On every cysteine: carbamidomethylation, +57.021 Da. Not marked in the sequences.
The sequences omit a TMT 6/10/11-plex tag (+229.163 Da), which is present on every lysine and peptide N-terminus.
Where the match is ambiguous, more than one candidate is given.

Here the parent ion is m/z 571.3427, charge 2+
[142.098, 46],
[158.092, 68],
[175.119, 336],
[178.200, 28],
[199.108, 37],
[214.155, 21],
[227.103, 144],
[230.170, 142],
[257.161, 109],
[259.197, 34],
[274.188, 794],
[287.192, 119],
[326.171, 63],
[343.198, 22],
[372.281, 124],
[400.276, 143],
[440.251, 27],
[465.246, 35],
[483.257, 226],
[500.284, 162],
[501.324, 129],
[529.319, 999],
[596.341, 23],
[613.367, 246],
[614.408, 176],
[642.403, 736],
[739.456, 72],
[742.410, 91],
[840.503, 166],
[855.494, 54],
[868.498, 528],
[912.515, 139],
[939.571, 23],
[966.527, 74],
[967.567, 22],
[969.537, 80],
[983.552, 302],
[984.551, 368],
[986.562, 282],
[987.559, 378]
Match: GIEIPEVR
Est. probability: 99%
Modified residues: only the fixed ones | Calculated monoisotopic mass: 1140.6706 Da | Share of listed intensity explained: 76% | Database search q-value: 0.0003 | Protein's organism: Mus musculus
Fragment assignments:
529.319,b3
274.188,y2
642.403,b4
868.498,b6
175.119,y1
613.367,y5
483.257,y4-NH3
614.408,a4
840.503,a6
500.284,y4
227.103,internal-PE
400.276,b2
230.170,whole tag
501.324,a3
372.281,a2
287.192,b1
257.161,y2-NH3
742.410,y6
739.456,b5
158.092,y1-NH3
326.171,internal-PEV
855.494,y7
199.108,internal-PE-CO
259.197,a1
939.571,a7
596.341,y5-NH3
967.567,b7

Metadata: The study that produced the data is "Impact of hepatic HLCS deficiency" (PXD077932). In terms of species, the sample is from Mus musculus. Sample details: run type: fraction series; material: liver; genotype: Hlcs floxed; time: 24 h fasted; tmt mix: eGFP-injected control and iCre-injected Hlcs liver knockout; fraction: 15. Digestion was done with trypsin. The mass spectrometer used was Orbitrap Fusion Lumos, with HCD as the fragmentation method.